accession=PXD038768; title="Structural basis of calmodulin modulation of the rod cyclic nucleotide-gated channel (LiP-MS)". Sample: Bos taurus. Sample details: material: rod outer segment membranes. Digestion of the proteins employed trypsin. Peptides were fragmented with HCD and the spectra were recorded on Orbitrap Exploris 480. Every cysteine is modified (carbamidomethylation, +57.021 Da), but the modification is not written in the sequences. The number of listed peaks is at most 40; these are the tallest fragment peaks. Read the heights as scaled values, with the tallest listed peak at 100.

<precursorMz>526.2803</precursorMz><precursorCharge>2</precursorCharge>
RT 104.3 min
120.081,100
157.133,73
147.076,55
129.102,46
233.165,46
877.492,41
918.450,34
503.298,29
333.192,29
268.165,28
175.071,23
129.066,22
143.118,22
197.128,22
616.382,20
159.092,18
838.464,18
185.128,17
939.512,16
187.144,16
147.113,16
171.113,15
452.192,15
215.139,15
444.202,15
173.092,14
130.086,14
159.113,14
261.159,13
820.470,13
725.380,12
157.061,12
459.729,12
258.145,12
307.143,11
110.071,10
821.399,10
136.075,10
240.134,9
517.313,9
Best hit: SSGGFLGLWK
Posterior probability: 99%
Mods: none
Formula: C50H74N12O13
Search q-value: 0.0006
Protein match: Pleckstrin homology domain-containing family O member 2 (PLEKHO2, Q32LQ1)
Order taken from the database: G4-F5, G7-L8
Labelled peaks:
120.081,100 = immonium F
157.133,73 = ?
147.076,55 = a2
129.102,46 = y1-H2O
233.165,46 = ?
877.492,41 = y8
918.450,34 = ?
503.298,29 = y4
333.192,29 = y2
268.165,28 = ?
175.071,23 = b2
129.066,22 = ?
143.118,22 = ?
197.128,22 = ?
616.382,20 = y5
159.092,18 = immonium W
838.464,18 = ?
185.128,17 = ?
939.512,16 = ?
187.144,16 = ?
147.113,16 = y1
171.113,15 = ?
452.192,15 = ?
215.139,15 = ?
444.202,15 = ?
173.092,14 = ?
130.086,14 = y1-NH3
159.113,14 = ?
261.159,13 = ?
820.470,13 = y7
725.380,12 = ?
157.061,12 = b2-H2O
459.729,12 = ?
258.145,12 = ?
307.143,11 = ?
110.071,10 = ?
821.399,10 = ?
136.075,10 = ?
240.134,9 = ?
517.313,9 = ?